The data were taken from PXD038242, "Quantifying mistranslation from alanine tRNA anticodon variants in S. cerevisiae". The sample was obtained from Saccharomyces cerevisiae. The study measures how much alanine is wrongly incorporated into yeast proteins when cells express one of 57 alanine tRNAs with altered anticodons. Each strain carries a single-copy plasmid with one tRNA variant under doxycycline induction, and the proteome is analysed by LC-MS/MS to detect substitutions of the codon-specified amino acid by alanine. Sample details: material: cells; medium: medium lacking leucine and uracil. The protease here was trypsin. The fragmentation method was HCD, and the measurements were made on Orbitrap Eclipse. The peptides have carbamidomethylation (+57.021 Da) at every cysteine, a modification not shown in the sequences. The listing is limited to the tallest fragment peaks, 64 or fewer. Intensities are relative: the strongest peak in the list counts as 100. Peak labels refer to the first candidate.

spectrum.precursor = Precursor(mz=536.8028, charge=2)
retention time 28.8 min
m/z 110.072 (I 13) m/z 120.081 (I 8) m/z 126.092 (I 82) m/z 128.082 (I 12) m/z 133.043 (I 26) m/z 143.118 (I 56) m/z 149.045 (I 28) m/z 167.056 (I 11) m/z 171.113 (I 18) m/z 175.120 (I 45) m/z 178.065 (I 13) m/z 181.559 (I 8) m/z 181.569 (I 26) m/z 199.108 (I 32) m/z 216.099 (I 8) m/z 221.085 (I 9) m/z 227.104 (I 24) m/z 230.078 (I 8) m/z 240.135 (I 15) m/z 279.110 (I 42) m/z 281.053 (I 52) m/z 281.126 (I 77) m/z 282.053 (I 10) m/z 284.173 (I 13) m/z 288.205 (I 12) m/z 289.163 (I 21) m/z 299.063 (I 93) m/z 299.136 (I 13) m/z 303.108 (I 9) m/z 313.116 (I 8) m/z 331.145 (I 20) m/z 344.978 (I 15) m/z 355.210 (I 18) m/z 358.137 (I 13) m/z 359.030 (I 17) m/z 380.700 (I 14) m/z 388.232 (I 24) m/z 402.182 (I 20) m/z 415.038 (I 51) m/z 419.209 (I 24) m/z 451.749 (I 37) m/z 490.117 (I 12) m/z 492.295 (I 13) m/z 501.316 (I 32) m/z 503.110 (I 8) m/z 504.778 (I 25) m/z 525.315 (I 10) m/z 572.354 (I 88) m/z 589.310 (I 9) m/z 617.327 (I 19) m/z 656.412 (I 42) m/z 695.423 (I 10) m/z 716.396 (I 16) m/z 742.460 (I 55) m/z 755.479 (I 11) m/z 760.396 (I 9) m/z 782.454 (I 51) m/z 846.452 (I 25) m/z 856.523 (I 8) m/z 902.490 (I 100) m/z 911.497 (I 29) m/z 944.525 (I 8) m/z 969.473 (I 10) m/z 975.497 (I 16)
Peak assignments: 126.092 [imm(K(ac)-NH3)], 133.043 [imm(C(cam))], 143.118 [a2], 171.113 [b2], 175.120 [y1], 289.163 [y2], 331.145 [b3], 388.232 [y3], 402.182 [int CK[Acetyl]A], 451.749 [y7^2], 501.316 [y4], 572.354 [y5], 742.460 [y6], 902.490 [y7]
Putative IDs:
1. AVCK[Acetyl]ALVNR (very high)
Modified residues: acetylation on K4
Elemental formula: C45H81N15O13S
Calculated monoisotopic mass: 1071.5859 Da
Bonds covered: 7 of 8
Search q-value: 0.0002
Protein match: Inositol hexakisphosphate kinase 1 (KCS1, Q12494)
Residues: 348-356
Precursor neutral mass: 1071.591 Da
Residues whose order the peaks leave open: A1-V2